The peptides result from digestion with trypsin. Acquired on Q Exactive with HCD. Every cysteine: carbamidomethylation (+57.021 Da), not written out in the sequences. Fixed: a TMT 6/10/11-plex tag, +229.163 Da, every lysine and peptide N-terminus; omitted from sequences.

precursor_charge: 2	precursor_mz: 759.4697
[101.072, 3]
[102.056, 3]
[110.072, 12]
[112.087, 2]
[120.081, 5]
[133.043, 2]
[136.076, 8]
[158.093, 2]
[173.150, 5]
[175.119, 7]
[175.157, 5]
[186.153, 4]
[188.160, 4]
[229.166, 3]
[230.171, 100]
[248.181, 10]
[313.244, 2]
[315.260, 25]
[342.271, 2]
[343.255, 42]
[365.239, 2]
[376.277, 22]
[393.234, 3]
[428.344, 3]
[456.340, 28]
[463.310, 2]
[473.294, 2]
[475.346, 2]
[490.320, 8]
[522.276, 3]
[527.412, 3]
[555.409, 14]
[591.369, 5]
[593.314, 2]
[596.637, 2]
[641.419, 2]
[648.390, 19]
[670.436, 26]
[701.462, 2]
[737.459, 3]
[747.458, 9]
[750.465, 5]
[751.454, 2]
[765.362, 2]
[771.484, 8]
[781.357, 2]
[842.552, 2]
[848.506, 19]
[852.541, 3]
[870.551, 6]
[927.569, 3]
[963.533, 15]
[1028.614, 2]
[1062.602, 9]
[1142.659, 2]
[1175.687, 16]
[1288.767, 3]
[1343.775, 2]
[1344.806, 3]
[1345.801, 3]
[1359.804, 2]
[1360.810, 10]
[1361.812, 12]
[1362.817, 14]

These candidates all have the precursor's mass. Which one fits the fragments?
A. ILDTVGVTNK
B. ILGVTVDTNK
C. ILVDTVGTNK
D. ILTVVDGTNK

It's C: ILVDTVGTNK.

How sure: confident, 99%
Identified fragments: whole tag at 230.171 | a1 at 315.260 | b1 at 343.255 | y1 at 376.277 | a2 at 428.344 | b2 at 456.340 | y2-NH3 at 473.294 | y2 at 490.320 | a3 at 527.412 | b3 at 555.409 | y3 at 591.369 | y4 at 648.390 | b4 at 670.436 | y5 at 747.458 | precursor-H2O^2 at 750.465 | b5 at 771.484 | a6 at 842.552 | y6 at 848.506 | b6-H2O at 852.541 | b6 at 870.551 | b7 at 927.569 | y7 at 963.533 | b8 at 1028.614 | y8 at 1062.602 | b9 at 1142.659 | y9 at 1175.687